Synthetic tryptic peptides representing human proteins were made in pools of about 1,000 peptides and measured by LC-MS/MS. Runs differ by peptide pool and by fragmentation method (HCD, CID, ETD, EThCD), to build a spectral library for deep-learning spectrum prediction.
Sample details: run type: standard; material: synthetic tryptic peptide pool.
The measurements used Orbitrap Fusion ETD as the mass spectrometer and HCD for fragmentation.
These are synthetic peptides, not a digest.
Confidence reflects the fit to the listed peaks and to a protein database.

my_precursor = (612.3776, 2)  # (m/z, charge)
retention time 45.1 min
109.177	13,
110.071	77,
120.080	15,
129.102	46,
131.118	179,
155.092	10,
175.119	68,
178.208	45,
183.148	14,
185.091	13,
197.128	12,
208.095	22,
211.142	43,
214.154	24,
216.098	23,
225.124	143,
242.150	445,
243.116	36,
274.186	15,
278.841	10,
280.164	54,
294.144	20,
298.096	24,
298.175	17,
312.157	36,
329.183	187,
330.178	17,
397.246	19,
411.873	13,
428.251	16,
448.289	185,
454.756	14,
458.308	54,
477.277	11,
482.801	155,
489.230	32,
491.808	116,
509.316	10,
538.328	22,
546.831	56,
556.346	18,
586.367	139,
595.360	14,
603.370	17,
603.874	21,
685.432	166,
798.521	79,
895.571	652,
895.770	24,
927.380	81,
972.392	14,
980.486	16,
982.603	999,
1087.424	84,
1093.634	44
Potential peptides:
1. LQSPLVQALVR - 99%
Calculated mass: 1222.7398 Da
Precursor error: +0.7 ppm
Bonds covered: 8 of 10
Neutral mass: 1222.741 Da
Order not fixed by the main ion series: L1-Q2, A8-L9
Peak annotations:
175.119: y1
274.186: y2
458.308: y4
586.367: y5
685.432: y6
798.521: y7
895.571: y8
448.289: y8^2
982.603: y9
491.808: y9^2
242.150: b2
329.183: b3
482.801: y9-H2O^2
1093.634: y10-NH3
546.831: y10-H2O^2
225.124: b2-NH3
312.157: b3-NH3
214.154: a2
603.370: prec-H2O^2
183.148: int(PL-CO)
185.091: int(SP)
211.142: int(PL)
216.098: int(QS)
280.164: int(SPL-H2O)
298.175: int(SPL)
397.246: int(SPLV)
603.874: prec-H2O^2 isotope